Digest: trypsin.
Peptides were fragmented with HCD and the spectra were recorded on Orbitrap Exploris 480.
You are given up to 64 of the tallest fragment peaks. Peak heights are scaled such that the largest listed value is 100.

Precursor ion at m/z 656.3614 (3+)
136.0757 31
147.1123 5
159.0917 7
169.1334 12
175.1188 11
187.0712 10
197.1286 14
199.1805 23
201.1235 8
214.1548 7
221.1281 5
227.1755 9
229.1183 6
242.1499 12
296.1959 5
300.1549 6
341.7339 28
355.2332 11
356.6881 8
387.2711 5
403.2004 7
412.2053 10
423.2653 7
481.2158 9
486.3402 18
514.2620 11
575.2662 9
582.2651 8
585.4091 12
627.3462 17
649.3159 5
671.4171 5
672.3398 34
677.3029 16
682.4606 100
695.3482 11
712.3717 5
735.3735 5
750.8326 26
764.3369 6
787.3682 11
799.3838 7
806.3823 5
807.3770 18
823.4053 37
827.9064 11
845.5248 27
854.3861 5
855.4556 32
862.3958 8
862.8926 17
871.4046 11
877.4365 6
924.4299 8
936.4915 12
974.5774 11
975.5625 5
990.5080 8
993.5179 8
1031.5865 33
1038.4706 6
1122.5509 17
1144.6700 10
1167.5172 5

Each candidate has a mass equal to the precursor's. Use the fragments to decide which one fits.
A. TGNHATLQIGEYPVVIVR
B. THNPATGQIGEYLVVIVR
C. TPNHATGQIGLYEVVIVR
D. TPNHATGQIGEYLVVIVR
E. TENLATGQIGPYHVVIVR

TGNHATLQIGEYPVVIVR, labeled A.

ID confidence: secure
Assignments:
mz,ion
136.0757,Y immonium
169.1334,internal PV-CO
175.1188,y1
187.0712,internal GE
197.1286,internal PV
214.1548,internal LQ-CO
242.1499,internal LQ
296.1959,internal PVV
300.1549,internal IGE
341.7339,y6²⁺
355.2332,internal LQI
387.2711,y3
403.2004,b8-H2O²⁺
412.2053,b8²⁺
423.2653,y7²⁺
481.2158,b5
486.3402,y4
582.2651,b6
585.4091,y5
682.4606,y6
695.3482,b7
806.3823,b8-NH3
823.4053,b8
845.5248,y7
936.4915,b9
993.5179,b10
1031.5865,y9
1122.5509,b11
1144.6700,y10
Looks chimeric with: LREDILDLGQADGHVLIDGETGTGK [z=4] - y1 147.1123, b4 514.2620, b5 627.3462, y7 649.3159, y8 764.3369, b7 855.4556, y10 990.5080